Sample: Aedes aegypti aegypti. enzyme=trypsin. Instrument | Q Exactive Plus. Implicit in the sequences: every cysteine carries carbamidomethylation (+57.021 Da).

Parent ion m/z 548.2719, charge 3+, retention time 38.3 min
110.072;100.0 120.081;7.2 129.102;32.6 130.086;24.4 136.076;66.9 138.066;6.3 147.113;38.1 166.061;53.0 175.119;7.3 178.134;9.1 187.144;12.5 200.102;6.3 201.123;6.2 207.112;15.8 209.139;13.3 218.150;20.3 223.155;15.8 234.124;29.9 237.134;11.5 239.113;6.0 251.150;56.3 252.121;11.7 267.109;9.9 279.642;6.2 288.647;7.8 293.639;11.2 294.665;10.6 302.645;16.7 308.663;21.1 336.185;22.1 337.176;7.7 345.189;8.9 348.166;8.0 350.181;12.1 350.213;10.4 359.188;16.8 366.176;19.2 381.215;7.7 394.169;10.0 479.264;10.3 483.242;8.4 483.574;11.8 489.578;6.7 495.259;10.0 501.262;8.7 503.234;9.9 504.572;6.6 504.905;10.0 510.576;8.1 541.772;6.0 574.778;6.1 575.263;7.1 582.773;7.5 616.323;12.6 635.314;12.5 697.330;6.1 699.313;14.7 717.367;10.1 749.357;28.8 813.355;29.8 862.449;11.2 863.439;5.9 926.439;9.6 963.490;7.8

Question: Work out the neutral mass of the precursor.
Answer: The calculation (m/z − 1.00728) × 3 returns 1641.794 Da.

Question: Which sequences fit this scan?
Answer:
* IHVEHTLNGM[+15.9949]NYAK (0.99)

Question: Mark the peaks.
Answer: 147.113 is y1; 218.150 is y2; 381.215 is y3; 495.259 is y4; 699.313 is y6; 813.355 is y7; 926.439 is y8; 582.773 is y10++; 510.576 is y13+++; 251.150 is b2; 479.264 is b4; 616.323 is b5; 308.663 is b5++; 717.367 is b6; 359.188 is b6++; 501.262 is b9++; 574.778 is b10++; 129.102 is y1-H2O; 130.086 is y1-NH3; 201.123 is y2-NH3; 635.314 is y6-CH4SO; 749.357 is y7-CH4SO; 963.490 is y9-CH4SO; 350.181 is b6-H2O++; 223.155 is a2; 209.139 is int(HV-CO); 237.134 is int(HV); 239.113 is int(HT); 267.109 is int(EH); 348.166 is int(HVE-H2O); 366.176 is int(HVE); 503.234 is int(HVEH); 110.072 is immonium H; 136.076 is immonium Y